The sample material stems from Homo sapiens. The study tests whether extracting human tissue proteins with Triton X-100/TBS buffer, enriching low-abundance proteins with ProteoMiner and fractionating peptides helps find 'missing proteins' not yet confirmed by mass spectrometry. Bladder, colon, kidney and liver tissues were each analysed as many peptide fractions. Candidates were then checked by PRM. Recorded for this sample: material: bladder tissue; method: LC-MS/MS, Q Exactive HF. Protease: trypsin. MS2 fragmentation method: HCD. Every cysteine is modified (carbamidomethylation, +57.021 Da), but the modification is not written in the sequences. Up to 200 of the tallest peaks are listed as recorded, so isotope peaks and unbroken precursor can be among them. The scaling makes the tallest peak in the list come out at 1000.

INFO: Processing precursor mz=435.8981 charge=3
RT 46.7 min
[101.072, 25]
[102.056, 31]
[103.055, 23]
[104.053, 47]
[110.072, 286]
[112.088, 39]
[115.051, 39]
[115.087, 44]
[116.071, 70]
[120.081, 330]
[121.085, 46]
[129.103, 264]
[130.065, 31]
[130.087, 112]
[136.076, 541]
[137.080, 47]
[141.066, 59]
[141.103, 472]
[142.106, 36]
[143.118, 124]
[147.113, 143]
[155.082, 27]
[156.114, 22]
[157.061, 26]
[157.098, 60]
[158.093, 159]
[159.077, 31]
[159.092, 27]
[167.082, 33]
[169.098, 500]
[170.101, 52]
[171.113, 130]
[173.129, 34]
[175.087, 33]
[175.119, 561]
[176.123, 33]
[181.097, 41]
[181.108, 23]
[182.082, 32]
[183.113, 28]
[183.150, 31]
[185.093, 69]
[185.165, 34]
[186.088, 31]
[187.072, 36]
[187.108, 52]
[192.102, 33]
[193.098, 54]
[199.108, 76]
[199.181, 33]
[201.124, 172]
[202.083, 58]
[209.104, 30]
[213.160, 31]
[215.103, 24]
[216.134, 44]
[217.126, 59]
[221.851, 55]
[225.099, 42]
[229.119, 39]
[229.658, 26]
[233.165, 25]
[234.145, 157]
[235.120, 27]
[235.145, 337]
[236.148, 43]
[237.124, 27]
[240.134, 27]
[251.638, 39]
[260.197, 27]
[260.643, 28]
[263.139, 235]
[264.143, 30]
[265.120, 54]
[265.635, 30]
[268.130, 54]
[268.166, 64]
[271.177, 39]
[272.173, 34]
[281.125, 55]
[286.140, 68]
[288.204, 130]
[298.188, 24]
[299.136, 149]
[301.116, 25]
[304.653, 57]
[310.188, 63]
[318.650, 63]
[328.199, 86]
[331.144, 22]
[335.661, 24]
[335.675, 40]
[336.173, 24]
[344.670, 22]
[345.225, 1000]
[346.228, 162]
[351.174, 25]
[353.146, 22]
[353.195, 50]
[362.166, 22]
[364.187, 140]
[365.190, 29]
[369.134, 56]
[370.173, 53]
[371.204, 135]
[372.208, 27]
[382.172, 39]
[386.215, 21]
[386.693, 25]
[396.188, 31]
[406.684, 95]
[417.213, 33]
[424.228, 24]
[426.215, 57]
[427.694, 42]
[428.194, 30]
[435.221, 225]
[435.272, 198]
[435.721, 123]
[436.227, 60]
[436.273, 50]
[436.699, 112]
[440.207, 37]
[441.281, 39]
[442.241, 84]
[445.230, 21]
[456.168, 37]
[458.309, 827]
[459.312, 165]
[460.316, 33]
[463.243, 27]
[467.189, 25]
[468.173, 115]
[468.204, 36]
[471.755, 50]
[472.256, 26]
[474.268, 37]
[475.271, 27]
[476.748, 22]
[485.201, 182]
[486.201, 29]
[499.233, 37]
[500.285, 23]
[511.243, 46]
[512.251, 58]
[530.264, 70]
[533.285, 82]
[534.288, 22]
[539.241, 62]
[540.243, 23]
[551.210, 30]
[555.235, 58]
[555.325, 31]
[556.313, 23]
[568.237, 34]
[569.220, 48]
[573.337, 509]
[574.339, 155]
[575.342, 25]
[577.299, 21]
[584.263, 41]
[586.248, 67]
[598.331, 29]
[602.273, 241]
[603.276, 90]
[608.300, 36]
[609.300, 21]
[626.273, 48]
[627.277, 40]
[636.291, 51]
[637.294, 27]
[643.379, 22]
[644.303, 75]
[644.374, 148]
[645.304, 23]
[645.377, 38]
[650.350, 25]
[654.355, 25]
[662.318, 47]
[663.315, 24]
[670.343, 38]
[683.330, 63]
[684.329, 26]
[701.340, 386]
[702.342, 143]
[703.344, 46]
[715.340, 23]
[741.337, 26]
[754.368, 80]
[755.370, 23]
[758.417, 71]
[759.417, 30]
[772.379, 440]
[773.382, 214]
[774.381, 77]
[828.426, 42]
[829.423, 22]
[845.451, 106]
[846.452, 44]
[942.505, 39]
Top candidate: VYTPSNADIGLR, confident, 99%
Calculated monoisotopic mass: 1304.6725 Da
Mass error: +0.0 ppm
Intensity explained: 47%
Bonds covered: 10 of 11
Protein's organism: Homo sapiens
Observed mass: 1304.672 Da
Ions assigned:
  175.119 y1
  288.204 y2
  345.225 y3
  458.309 y4
  229.658 y4(2+)
  573.337 y5
  644.374 y6
  758.417 y7
  845.451 y8
  942.505 y9
  471.755 y9(2+)
  263.139 b2
  364.187 b3
  662.318 b6
  158.093 y1-NH3
  271.177 y2-NH3
  328.199 y3-NH3
  441.281 y4-NH3
  555.325 y5-H2O
  556.313 y5-NH3
  828.426 y8-NH3
  463.243 y9-NH3(2+)
  530.264 b5-H2O
  644.303 b6-H2O
  715.340 b7-H2O
  235.145 a2
  143.118 int(IG-CO)
  157.098 int(PS-CO)
  159.077 int(AD-CO)
  167.082 int(PS-H2O)
  171.113 int(IG)
  181.097 int(TP-H2O)
  185.093 int(PS)
  186.088 int(NA)
  187.072 int(AD)
  199.108 int(TP)
  201.124 int(DI-CO)
  202.083 int(SN)
  229.119 int(DI)
  237.124 int(YT-CO)
  265.120 int(YT)
  268.130 int(TPS-H2O)
  281.125 int(PSN-H2O)
  286.140 int(TPS)
  299.136 int(PSN)
  301.116 int(NAD)
  370.173 int(PSNA)
  485.201 int(PSNAD)
  112.088 immonium R-NH3
  136.076 immonium Y
  137.080 immonium Y iso1
  176.123 y1 iso1
  236.148 a2 iso1
  264.143 b2 iso1
  346.228 y3 iso1
  365.190 b3 iso1
  459.312 y4 iso1
  460.316 y4 iso2
  472.256 y9(2+) iso1
  486.201 int(PSNAD) iso1
  574.339 y5 iso1
  575.342 y5 iso2
  645.304 b6-H2O iso1
  645.377 y6 iso1
  663.315 b6 iso1
  759.417 y7 iso1
  829.423 y8-NH3 iso1
  846.452 y8 iso1